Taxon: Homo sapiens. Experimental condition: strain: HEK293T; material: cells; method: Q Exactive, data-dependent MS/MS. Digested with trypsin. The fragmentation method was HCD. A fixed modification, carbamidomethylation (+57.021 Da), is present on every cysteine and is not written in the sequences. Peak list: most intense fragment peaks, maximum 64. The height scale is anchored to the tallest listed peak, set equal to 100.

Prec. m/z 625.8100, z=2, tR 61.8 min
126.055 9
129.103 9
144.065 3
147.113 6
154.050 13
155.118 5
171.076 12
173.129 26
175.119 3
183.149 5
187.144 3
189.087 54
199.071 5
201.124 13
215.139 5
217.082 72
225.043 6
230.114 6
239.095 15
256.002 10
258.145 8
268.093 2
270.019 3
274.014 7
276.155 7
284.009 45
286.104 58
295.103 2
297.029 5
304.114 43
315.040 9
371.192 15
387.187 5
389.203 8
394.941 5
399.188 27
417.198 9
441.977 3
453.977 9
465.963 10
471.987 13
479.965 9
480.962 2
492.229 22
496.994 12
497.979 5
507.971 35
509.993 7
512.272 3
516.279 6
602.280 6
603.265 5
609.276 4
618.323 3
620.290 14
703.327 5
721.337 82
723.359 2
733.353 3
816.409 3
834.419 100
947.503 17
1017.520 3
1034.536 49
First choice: SESIITQSEEK - 99%
Mods: none
Formula: C51H87N13O23
Precursor error: +1.3 ppm
Explained intensity: 69%
Taxon: Homo sapiens
Order taken from the database: S1-E2, S8-E9
Labelled peaks: 129.103 y1-H2O, 147.113 y1, 173.129 internal SI-CO, 187.144 internal IT-CO, 189.087 a2, 199.071 b2-H2O, 201.124 internal SI, 215.139 internal IT, 217.082 b2, 230.114 internal TQ, 258.145 y2-H2O, 276.155 y2, 286.104 b3-H2O, 304.114 b3, 387.187 y3-H2O, 389.203 a4, 399.188 b4-H2O, 417.198 b4, 492.229 y4, 512.272 b5-H2O, 602.280 y5-H2O, 603.265 y5-NH3, 620.290 y5, 703.327 y6-H2O, 721.337 y6, 816.409 y7-H2O, 834.419 y7, 947.503 y8, 1017.520 y9-NH3, 1034.536 y9